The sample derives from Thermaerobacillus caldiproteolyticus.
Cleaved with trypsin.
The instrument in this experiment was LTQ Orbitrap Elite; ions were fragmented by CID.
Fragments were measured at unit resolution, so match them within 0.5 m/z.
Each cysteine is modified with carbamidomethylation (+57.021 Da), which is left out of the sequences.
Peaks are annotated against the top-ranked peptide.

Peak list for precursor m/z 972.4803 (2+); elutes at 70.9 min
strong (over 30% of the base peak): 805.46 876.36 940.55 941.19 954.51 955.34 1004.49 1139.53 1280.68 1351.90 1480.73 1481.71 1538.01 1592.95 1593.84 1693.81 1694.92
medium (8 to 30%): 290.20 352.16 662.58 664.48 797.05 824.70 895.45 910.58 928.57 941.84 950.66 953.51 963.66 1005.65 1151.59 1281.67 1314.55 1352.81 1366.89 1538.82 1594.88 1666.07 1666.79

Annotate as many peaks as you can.
664.48 y6
940.55 y8 +FE
1139.53 y10 +AQ
1366.89 y12 +QV
1592.95 y14 +PE
797.05 y14 2+
1693.81 y15 +T
352.16 b3 +HLT
805.46 b7
876.36 b8 +A
1004.49 b9 +Q
1151.59 b10 +F
1280.68 b11 +E
1351.90 b12 +A
1480.73 b13 +E
1666.07 b15 +GK
963.66 precursor-H2O 2+
1005.65 b9 13C
1281.67 b11 13C
1352.81 b12 13C
1481.71 b13 13C
1593.84 y14 13C
1694.92 y15 13C

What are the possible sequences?
HLTPEQVAQFEAEGKPY
Chance of being right: 0.99
Alternatives: none close